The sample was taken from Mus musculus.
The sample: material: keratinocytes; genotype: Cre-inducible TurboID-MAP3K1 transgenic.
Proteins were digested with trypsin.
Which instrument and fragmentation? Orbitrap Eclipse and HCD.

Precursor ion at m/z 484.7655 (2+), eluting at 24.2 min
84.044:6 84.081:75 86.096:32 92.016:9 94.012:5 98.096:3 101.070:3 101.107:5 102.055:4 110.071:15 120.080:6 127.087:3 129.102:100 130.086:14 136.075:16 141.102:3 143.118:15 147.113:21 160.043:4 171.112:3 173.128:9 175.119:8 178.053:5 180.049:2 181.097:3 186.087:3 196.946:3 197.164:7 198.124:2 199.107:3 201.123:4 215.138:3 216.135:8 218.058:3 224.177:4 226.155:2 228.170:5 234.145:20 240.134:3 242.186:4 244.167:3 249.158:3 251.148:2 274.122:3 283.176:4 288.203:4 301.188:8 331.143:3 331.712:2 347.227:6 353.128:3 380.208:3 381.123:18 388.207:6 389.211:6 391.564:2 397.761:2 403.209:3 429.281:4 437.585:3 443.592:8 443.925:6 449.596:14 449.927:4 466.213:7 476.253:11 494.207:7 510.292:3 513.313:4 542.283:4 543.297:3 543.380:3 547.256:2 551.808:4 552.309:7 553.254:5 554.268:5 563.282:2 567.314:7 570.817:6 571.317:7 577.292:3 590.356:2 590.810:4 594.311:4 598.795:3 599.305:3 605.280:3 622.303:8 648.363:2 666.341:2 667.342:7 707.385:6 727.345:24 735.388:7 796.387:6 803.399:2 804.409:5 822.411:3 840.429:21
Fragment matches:
ion	m/z
K-NH3 immonium	84.081
L/I immonium	86.096
a1	101.107
y1-H2O	129.102
y1-NH3	130.086
Y immonium	136.075
y1	147.113
y2-H2O	216.135
b2-H2O	224.177
y2	234.145
b2	242.186
int. LC(+57.02)G	331.143
y3	347.227
int. C(+57.02)GY	381.123
parent-NH3²⁺	476.253
int. LC(+57.02)GY	494.207
y4	510.292
y5	567.314
a5	594.311
b5-NH3	605.280
b5	622.303
y6	727.345
b6	735.388
b7-H2O	804.409
b7	822.411
y7	840.429
Proposed peptide: KLC(+57.02)GYLSK - 0.99
Formula: C43H73N11O12S
Monoisotopic mass: 967.5161 Da
Explained intensity: 56%
Bonds covered: 7 of 7
From protein: TBC1 domain family member 2A (Tbc1d2, B1AVH7)
Protein positions: 45-52
Observed mass: 967.516 Da
Order not shown by the fragments: none